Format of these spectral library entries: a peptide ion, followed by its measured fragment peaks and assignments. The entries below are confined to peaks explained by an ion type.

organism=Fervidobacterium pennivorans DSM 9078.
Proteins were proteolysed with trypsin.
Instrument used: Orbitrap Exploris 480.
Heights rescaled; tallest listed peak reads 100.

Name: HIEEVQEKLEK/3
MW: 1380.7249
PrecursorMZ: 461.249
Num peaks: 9
129.102 100 y1-H2O
130.086 27 y1-NH3
147.113 86 y1
223.156 10 a2
251.150 9 b2
258.145 51 y2-H2O
276.155 59 y2
389.238 14 y3
509.235 13 b4
P(correct): 0.99

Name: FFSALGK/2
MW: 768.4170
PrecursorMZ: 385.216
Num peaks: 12
120.081 100 Imm-F
129.102 14 y1-H2O
147.113 6 y1
186.124 4 y2-H2O
204.134 18 y2
267.149 18 a2
288.135 4 internal FSA-H2O
306.144 2 internal FSA
317.219 10 y3
388.256 3 y4
475.287 19 y5
622.356 8 y6
P(correct): 0.99

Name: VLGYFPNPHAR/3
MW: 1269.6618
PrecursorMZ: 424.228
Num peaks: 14
120.081 100 Imm-F
136.076 24 Imm-Y
175.119 9 y1
185.165 27 a2
193.097 16 internal GY-CO
212.102 10 internal PN
213.160 8 b2
221.091 7 internal GY
242.186 8 a3
346.184 16 y6 2+
419.718 7 y7 2+
480.267 21 y4
594.311 7 y5
691.361 48 y6
P(correct): 0.99

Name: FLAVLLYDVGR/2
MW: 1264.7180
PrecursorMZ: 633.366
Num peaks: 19
120.081 100 Imm-F
136.076 37 Imm-Y
143.118 17 internal AV-CO
157.133 9 internal LA-CO
171.112 9 internal AV
175.119 15 y1
185.129 10 internal LA
199.180 9 internal LL-CO
227.176 8 internal LL
233.165 56 a2
261.160 46 b2
284.198 9 internal LAV
331.209 28 y3
332.197 34 b3
609.299 29 y5
722.382 34 y6
835.468 51 y7
934.535 22 y8
1005.572 51 y9
P(correct): 0.99

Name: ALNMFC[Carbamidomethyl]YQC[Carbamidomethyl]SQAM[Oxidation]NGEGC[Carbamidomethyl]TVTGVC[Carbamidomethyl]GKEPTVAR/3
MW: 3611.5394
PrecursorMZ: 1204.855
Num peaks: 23
133.043 18 Imm-C(cam)
136.075 14 Imm-Y
157.134 29 a2
175.119 33 y1
185.129 18 b2
299.171 100 b3
509.261 26 y9 2+
543.326 69 y5
637.829 25 y12 2+
672.367 23 y6
857.477 20 y8
996.468 22 y19 2+
1017.516 39 y9
1105.483 26 y21 2+
1173.601 30 y11
1213.043 14 y23 2+
1261.072 14 y24-CH4SO 2+
1274.668 46 y12
1293.068 21 y24 2+
1348.566 14 y25-NH3 2+
1438.637 28 y26 2+
1518.667 13 y27 2+
1691.809 18 y16
P(correct): 0.99